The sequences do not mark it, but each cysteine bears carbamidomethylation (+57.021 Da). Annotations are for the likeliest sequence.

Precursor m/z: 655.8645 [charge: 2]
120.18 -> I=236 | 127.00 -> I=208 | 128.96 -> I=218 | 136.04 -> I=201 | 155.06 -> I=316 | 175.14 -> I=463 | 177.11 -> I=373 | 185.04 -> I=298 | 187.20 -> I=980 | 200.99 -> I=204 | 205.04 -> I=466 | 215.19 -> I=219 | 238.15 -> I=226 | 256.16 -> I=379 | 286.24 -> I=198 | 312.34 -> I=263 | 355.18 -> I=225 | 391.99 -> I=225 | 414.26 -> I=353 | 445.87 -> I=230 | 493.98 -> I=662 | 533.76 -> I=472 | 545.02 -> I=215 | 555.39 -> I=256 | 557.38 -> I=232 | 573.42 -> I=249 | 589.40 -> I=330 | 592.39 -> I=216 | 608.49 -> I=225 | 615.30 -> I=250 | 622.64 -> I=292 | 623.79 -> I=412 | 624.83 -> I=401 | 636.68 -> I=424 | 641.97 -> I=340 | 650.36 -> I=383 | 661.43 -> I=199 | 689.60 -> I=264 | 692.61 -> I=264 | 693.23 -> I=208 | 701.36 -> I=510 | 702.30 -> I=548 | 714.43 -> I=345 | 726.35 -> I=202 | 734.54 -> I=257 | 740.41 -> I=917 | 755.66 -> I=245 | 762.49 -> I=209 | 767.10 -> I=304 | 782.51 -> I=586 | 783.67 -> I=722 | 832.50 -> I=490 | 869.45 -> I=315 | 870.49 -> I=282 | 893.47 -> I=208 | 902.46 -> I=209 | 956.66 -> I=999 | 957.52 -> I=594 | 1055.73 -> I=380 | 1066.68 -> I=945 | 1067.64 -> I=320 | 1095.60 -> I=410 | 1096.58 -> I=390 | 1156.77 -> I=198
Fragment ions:
ion	m/z
y1	175.14
y2	312.34
y6	782.51
y6 2+	391.99
y7	869.45
y8	956.66
y9	1055.73
y10	1156.77
b2	155.06
b3	256.16
b4	355.18
y4-NH3	555.39
b3-H2O	238.15
a2	127.00
a5	414.26
F immonium	120.18
y8 13C	957.52
Best hit: GPTVSSPIFLHR
Conf.: near certain
Theoretical neutral mass: 1309.7143 Da; Share of listed intensity explained: 27%; Organism: Toxoplasma gondii; Measured neutral mass: 1309.714 Da

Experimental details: Species sampled: Toxoplasma gondii. The proteins were cleaved with trypsin. Source instrument: Orbitrap Eclipse. Low-resolution MS/MS; allow 0.5 m/z on fragment masses.